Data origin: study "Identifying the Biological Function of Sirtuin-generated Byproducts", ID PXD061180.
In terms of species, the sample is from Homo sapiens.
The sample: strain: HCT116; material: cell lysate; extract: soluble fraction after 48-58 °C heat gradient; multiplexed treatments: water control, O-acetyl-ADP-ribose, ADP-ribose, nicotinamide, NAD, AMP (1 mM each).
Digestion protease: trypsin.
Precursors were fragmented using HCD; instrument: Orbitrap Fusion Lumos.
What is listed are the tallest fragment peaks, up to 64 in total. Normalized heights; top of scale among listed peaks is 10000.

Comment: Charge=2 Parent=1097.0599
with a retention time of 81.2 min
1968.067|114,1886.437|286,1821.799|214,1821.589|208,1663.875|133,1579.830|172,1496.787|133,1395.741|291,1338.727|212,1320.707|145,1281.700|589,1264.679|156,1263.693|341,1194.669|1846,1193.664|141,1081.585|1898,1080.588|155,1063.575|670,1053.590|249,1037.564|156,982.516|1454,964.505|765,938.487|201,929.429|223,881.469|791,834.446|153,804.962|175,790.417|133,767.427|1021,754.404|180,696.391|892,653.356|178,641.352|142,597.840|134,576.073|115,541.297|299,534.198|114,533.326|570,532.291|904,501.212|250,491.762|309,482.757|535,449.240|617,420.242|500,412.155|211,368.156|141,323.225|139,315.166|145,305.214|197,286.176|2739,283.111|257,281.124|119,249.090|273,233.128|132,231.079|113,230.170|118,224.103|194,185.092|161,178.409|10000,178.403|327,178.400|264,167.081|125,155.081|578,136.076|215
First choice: [TMTpro]-DLYANTVLSGGTTM[Oxidation]YPGI
Reliability: 99%
Also possible: -
Modifications: a TMTpro tag on the N-terminus and oxidation on M14
Elemental formula: C91[13C]7H154N20[15N]2O32S
Intensity explained: 51%
Precursor neutral mass: 2192.105 Da
Peptide ends: one end was not made by the enzyme
Order not shown by the fragments: T13-M14, P16-I18
Explained peaks:
286.18 y3
1081.59 b7
1194.67 b8
982.52 b6
767.43 b4
696.39 b3
881.47 b5
964.51 b6-H2O
1063.58 b7-H2O
449.24 y4
1281.70 b9
155.08 internal PG
533.33 b2
420.24 b1
1263.69 b9-H2O
1395.74 b11
249.09 internal TM[Oxidation]
1053.59 a7
136.08 imm(Y)
1338.73 b10
412.16 internal TM[Oxidation]Y
305.21 whole tag
1579.83 b13-H2O
1264.68 b9-NH3
1320.71 b10-H2O
315.17 internal NTV
1496.79 b12
231.08 internal TM[Oxidation]-H2O